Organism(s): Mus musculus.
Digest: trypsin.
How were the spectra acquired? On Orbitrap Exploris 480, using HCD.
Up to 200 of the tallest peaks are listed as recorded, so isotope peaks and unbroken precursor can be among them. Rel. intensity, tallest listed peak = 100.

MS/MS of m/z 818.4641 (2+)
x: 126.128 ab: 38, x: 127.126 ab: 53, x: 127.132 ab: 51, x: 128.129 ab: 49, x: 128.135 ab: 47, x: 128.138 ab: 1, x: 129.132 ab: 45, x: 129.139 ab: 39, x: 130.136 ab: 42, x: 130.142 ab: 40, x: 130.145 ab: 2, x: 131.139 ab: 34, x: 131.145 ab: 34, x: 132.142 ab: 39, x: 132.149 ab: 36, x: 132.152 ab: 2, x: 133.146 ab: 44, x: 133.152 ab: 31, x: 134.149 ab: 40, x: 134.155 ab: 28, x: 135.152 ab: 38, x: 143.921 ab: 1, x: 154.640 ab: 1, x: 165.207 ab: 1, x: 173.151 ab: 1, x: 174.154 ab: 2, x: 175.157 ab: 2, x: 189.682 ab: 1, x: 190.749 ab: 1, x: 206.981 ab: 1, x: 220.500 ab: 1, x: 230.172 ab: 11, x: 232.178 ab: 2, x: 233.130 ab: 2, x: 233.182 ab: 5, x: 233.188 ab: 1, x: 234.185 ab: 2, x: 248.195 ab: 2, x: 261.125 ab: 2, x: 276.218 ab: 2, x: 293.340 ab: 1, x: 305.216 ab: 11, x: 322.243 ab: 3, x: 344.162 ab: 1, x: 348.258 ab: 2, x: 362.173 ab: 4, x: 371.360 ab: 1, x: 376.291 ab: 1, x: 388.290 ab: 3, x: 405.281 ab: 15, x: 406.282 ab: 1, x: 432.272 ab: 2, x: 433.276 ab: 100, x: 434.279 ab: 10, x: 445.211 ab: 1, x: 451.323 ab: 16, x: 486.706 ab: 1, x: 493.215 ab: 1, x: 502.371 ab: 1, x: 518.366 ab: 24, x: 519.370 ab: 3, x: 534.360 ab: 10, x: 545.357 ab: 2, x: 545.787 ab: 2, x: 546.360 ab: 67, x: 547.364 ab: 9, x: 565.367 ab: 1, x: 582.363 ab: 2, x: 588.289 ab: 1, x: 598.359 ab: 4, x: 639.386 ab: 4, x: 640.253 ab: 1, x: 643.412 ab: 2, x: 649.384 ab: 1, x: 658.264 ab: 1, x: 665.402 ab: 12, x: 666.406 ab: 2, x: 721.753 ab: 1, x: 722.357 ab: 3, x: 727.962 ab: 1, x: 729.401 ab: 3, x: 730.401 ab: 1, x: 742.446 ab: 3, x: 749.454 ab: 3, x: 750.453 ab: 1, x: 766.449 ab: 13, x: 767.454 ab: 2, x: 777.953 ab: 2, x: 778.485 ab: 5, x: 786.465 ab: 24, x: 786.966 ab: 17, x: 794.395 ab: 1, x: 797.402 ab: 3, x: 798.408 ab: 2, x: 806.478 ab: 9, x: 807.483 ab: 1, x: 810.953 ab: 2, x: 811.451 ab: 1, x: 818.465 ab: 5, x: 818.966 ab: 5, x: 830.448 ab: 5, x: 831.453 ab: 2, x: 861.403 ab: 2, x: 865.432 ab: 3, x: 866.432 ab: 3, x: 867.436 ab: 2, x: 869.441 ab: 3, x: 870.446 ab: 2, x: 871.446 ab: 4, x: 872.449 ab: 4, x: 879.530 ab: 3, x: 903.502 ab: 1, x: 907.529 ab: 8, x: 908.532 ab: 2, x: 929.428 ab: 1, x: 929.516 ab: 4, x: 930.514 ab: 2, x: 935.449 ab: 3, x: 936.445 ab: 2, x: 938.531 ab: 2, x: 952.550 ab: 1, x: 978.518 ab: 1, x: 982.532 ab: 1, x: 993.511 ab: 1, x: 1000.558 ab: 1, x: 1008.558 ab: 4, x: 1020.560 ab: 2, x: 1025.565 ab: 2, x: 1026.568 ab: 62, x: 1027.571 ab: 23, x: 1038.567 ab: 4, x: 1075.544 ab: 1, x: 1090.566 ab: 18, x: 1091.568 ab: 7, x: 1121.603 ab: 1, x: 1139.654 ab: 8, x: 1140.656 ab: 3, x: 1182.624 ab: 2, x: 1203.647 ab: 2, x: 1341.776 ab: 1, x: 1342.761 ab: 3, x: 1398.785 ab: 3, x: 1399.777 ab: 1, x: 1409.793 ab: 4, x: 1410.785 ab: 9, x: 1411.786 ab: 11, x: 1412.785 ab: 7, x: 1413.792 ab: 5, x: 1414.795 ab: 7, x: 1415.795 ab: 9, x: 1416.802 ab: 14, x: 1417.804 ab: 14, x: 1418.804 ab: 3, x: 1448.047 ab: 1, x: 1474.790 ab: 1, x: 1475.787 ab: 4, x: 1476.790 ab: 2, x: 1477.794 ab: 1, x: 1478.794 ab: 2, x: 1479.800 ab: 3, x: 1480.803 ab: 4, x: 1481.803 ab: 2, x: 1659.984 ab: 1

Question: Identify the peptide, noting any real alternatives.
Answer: [+304.2071]-QIPYTMM[+15.9949]K[+304.2071], 0.98

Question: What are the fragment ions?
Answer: 433.276 b1 | 546.360 b2 | 1026.568 y6-CH4SO | 127.126 reporter | 127.132 reporter | 128.129 reporter | 128.135 reporter | 129.132 reporter | 133.146 reporter | 130.136 reporter | 130.142 reporter | 134.149 reporter | 129.139 reporter | 132.142 reporter | 126.128 reporter | 135.152 reporter | 132.149 reporter | 131.145 reporter | 131.139 reporter | 133.152 reporter | 134.155 reporter | 786.465 parent-CH4SO^2 | 518.366 a2 | 1027.571 y6-CH4SO iso1 | 1090.566 y6 | 786.966 parent-CH4SO^2 iso1 | 451.323 y1 | 405.281 a1 | 766.449 y4-CH4SO | 665.402 y3-CH4SO | 305.216 tag ion | 434.279 b1 iso1 | 534.360 y2-CH4SO | 547.364 b2 iso1 | 806.478 b4 | 1139.654 y7-CH4SO | 907.529 b5 | 1091.568 y6 iso1 | 778.485 a4 | 818.465 parent^2 | 830.448 y4 | 818.966 parent^2 iso1 | 362.173 int PYT | 1038.567 b6 | 598.359 y2 | 929.516 y5-CH4SO | 1140.656 y7-CH4SO iso1 | 729.401 y3 | 879.530 a5 | 519.370 a2 iso1 | 261.125 int PY | 1020.560 b6-H2O | 930.514 y5-CH4SO iso1 | 233.130 int PY-CO | 908.532 b5 iso1 | 545.787 y6^2 | 666.406 y3-CH4SO iso1 | 643.412 b3 | 767.454 y4-CH4SO iso1 | 1203.647 y7 | 132.152 reporter | 130.145 reporter | 831.453 y4 iso1 | 344.162 int PYT-H2O | 406.282 a1 iso1 | 807.483 b4 iso1 | 993.511 y5 | 730.401 y3 iso1 | 493.215 int PYTM | 128.138 reporter | 640.253 int PYTMM[+15.9949] | 1121.603 b7-CH4SO

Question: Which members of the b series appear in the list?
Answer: b1, b2, b3, b4, b5 and b6.

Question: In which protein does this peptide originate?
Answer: Solute carrier family 25 member 3 (Slc25a3, Q8VEM8), residues 222 to 229.

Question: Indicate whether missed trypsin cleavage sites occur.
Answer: Zero missed sites.